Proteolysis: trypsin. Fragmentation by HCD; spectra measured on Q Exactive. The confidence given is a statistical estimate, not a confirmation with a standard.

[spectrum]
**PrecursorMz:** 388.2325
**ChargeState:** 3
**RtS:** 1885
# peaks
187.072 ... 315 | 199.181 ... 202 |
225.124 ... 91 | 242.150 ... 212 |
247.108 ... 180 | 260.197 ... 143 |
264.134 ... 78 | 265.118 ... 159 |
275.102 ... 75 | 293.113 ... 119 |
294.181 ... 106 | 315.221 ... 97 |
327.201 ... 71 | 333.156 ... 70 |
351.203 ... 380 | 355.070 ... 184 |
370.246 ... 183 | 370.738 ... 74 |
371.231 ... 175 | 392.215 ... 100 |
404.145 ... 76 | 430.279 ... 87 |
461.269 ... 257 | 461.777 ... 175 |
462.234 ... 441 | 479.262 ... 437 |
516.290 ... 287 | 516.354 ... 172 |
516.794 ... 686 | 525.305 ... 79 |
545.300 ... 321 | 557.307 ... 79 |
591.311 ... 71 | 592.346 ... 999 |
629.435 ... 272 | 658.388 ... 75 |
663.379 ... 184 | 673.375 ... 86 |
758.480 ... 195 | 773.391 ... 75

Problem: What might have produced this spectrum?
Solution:
- IQYEIKQIK [99%]

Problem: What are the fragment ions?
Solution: y8-NH3++ = 516.794; y5 = 629.435; y7++ = 461.269; b2 = 242.150; y6 = 758.480; y3-H2O = 370.246; y3-NH3 = 371.231; y4 = 516.354; y2 = 260.197; y5++ = 315.221; b2-NH3 = 225.124; y8++ = 525.305; y6-H2O++ = 370.738

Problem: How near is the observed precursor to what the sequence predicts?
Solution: Against the calculated m/z of 388.2325, the error is -0.1 ppm.

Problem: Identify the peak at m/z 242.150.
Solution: Peak m/z 242.150 -> b2: the first 2 residues (IQ), charge 1+.

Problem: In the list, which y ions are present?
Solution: y2, y4, y5, y6, y7 and y8.

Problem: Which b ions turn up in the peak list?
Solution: b2.